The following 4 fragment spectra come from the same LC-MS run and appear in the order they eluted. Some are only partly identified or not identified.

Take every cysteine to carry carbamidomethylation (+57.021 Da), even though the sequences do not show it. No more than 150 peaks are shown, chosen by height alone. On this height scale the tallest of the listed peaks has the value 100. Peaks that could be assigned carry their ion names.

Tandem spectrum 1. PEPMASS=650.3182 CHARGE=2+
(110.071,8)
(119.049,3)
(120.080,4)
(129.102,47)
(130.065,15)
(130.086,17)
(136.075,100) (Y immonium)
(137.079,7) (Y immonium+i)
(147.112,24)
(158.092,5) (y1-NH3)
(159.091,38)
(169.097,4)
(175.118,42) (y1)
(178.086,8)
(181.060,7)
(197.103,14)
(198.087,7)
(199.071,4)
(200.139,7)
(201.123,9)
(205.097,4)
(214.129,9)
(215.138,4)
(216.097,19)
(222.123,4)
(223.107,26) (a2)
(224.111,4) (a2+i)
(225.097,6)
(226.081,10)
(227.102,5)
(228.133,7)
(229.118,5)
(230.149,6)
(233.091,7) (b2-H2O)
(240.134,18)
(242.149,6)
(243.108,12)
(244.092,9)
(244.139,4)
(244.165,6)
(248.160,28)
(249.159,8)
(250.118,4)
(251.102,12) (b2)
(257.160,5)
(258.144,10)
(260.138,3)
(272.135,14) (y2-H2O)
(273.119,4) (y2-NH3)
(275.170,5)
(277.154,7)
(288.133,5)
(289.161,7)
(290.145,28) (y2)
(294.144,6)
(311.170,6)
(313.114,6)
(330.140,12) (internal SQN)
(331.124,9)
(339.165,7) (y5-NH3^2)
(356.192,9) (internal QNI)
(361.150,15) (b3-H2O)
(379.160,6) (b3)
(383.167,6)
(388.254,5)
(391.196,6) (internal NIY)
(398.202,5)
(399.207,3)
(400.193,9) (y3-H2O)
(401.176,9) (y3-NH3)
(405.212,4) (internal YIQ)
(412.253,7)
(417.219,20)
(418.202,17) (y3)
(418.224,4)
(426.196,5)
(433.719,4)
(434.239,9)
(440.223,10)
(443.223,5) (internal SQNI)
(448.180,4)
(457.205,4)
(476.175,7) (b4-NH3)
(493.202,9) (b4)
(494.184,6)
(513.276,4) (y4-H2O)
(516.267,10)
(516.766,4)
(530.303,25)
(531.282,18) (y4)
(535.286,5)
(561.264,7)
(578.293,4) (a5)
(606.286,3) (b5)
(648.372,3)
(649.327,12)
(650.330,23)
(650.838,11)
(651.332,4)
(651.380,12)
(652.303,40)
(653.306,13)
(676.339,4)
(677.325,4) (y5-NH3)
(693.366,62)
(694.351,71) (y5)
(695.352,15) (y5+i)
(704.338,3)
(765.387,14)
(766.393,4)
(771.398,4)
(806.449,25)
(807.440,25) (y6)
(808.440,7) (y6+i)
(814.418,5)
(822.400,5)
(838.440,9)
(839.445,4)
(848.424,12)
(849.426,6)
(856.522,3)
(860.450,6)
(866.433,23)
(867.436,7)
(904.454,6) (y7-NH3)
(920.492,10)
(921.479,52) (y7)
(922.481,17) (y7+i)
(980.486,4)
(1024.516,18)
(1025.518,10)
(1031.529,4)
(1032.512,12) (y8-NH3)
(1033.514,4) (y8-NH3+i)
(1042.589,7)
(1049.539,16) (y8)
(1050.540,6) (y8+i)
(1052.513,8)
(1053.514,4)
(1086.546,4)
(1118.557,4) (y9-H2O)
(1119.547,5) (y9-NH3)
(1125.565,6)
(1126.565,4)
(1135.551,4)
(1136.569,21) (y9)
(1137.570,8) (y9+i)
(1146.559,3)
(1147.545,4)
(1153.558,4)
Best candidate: YSQNIYIQN[+0.9840]R (prob. 0.50) / YSQN[+0.9840]IYIQNR (prob. 0.25) / YSQNIYIQ[+0.9840]NR (prob. 0.20)
Same sequence; the site is what is uncertain.

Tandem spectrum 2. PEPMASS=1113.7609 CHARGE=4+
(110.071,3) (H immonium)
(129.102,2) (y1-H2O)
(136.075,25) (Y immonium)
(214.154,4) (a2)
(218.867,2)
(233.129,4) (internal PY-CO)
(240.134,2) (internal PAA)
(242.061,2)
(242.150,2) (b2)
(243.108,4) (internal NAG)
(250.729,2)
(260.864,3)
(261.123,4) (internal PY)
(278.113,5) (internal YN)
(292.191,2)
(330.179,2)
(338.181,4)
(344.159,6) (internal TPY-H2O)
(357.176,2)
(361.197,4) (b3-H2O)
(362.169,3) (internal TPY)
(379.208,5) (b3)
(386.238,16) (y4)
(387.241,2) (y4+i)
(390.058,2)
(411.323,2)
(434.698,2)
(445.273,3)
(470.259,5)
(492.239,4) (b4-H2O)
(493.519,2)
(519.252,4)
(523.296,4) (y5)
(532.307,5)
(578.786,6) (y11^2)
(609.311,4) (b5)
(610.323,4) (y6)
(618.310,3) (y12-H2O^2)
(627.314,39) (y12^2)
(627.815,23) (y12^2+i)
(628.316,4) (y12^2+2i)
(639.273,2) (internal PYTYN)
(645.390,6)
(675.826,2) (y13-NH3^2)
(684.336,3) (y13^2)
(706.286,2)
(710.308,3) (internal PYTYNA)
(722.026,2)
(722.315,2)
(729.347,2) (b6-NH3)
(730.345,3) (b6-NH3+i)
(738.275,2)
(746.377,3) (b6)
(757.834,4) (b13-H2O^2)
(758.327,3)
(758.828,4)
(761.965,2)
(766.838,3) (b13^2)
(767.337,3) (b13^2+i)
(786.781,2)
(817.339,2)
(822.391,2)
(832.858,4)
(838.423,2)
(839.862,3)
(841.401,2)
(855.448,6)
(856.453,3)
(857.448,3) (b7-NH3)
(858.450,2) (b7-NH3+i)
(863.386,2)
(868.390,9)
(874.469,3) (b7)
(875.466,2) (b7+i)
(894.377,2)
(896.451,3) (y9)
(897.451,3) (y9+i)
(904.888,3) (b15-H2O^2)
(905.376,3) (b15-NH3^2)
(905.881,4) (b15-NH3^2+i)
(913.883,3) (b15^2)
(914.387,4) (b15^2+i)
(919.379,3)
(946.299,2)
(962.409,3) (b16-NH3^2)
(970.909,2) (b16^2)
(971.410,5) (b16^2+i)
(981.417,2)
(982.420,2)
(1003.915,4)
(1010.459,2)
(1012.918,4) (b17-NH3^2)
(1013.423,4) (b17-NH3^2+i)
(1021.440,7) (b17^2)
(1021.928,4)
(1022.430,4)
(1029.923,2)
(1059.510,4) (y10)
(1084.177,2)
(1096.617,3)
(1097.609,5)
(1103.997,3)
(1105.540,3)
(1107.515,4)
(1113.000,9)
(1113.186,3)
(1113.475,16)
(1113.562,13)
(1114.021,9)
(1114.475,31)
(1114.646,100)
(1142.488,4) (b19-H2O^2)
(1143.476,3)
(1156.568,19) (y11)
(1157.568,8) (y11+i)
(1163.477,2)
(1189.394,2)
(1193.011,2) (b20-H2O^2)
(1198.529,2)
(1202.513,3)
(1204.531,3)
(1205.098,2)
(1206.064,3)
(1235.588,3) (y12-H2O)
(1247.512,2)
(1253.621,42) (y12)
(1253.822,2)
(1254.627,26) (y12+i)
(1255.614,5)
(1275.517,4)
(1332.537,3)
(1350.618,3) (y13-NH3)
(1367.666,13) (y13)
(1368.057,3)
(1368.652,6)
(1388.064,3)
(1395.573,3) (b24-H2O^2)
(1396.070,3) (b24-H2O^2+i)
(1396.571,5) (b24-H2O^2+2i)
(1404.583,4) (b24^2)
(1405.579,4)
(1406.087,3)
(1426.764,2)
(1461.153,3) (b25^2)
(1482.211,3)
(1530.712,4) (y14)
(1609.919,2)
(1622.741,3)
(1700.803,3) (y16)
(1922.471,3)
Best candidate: QIHMVHKPDDDTDMYNTPYTYNAGLYNPPYSAQSHPAAK with an M+1 precursor (prob. 0.60) / QIHMVHKPDDDTDMYNTPYTYN[+0.9840]AGLYNPPYSAQSHPAAK (prob. 0.20) / QIHMVHKPDDDTDMYN[+0.9840]TPYTYNAGLYNPPYSAQSHPAAK (prob. 0.05) / something else (prob. 0.15)

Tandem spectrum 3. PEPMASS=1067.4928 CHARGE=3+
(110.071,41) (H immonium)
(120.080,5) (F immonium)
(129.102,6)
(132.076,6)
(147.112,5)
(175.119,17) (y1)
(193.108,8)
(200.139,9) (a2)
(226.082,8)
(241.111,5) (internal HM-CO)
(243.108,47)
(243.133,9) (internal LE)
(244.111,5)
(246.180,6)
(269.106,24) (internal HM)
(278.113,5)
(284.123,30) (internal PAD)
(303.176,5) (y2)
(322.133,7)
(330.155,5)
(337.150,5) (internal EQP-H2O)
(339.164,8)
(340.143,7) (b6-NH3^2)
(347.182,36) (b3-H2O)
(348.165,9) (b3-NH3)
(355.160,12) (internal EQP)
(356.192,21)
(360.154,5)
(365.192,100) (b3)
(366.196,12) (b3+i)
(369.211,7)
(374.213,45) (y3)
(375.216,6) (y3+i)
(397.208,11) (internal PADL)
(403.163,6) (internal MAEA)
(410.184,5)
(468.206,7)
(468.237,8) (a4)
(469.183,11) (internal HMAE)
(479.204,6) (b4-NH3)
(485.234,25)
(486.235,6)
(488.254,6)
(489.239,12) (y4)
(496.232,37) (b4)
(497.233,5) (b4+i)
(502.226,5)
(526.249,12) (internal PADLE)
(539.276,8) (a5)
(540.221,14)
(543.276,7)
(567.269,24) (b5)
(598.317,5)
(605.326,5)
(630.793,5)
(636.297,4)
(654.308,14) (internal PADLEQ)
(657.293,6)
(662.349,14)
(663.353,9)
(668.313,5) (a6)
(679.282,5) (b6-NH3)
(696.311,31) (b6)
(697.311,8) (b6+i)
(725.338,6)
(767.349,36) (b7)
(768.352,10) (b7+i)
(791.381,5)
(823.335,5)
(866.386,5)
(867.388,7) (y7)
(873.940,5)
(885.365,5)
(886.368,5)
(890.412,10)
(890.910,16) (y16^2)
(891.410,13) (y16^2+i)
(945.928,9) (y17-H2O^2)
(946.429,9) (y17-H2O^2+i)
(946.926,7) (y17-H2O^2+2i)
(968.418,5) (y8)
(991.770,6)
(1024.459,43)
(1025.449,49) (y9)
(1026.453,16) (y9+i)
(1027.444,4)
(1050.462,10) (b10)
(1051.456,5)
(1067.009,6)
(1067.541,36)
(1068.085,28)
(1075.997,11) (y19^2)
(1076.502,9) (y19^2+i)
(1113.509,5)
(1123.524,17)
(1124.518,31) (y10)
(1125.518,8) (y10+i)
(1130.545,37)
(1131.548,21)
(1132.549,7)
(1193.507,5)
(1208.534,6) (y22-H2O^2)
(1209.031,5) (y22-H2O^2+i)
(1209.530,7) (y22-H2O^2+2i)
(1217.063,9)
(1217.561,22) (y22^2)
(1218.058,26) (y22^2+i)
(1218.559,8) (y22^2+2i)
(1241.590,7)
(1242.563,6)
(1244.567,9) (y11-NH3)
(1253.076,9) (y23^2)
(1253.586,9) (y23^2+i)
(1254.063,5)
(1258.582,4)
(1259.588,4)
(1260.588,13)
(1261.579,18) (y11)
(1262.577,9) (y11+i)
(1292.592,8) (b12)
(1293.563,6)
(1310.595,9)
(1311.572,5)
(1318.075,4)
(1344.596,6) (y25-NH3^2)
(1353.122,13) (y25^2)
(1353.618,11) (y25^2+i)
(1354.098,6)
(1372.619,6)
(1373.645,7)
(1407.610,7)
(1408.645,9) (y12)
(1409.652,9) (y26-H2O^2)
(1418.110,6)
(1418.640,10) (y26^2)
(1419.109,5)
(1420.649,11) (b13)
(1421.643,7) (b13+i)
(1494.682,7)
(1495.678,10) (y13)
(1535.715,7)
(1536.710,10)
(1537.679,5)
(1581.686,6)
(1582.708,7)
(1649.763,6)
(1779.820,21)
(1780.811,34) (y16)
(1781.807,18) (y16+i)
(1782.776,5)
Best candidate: NLHMAEAPADLEQPTSSFHVGTCFAN[+0.9840]AQR (prob. 0.95)

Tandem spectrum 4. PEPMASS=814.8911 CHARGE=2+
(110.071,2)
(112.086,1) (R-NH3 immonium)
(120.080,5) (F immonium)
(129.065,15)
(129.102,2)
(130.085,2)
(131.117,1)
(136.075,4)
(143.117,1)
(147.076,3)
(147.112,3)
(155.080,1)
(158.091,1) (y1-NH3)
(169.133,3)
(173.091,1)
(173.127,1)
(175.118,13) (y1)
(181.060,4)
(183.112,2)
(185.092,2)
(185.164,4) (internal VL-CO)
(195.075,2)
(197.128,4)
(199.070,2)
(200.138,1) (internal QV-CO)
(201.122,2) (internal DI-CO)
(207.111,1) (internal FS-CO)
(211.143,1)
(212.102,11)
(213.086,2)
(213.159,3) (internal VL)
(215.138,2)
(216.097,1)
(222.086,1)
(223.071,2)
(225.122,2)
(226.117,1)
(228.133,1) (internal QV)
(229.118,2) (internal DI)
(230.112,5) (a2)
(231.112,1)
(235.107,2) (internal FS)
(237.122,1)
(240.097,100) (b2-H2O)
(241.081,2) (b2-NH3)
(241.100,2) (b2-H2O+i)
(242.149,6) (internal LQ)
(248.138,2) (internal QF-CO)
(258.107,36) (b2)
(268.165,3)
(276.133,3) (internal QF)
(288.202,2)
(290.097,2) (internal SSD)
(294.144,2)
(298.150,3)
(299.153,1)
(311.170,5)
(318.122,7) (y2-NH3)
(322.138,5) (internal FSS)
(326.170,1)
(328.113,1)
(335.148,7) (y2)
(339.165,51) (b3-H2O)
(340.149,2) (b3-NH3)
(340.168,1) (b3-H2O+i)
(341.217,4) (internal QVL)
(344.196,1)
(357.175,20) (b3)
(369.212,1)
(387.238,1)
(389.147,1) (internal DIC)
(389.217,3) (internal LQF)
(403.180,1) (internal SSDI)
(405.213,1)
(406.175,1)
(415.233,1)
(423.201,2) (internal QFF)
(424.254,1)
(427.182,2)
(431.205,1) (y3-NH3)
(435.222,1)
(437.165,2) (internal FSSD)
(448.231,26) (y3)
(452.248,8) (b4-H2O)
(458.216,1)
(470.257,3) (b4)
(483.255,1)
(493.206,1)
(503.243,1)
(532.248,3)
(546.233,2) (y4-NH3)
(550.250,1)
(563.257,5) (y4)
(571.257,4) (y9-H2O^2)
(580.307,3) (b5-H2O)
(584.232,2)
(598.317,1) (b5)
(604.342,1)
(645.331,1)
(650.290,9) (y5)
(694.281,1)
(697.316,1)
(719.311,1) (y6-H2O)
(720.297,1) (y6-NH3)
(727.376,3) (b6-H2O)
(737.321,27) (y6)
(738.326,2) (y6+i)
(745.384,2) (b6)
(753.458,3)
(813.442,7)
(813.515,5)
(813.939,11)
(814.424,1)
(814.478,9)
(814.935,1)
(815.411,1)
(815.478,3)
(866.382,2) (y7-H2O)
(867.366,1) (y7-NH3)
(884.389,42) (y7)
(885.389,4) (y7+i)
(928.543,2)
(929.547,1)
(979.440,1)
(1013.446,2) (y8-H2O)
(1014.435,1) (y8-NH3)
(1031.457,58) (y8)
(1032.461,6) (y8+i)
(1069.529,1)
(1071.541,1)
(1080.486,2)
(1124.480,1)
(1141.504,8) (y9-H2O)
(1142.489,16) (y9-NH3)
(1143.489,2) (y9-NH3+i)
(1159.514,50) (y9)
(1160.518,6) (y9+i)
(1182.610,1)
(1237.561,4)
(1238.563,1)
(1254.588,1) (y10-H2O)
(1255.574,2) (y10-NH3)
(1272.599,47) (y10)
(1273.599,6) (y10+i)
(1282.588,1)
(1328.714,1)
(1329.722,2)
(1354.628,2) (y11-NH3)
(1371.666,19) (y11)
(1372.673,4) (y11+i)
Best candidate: [+42.0106]-SQVLQFFSSDICR (prob. 0.99)

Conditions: The sample was prepared from Homo sapiens. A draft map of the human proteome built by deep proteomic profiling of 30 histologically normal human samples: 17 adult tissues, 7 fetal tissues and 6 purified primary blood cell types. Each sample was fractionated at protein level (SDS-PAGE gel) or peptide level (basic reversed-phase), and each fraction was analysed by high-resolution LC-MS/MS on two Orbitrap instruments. The sample: clinical group: histologically normal; time: adult; material: heart; extract: SDS-PAGE gel protein fractionation; method: gel fractionation, LTQ Orbitrap Elite; fraction: 09. The enzyme used for digestion was trypsin. Fragmentation = HCD.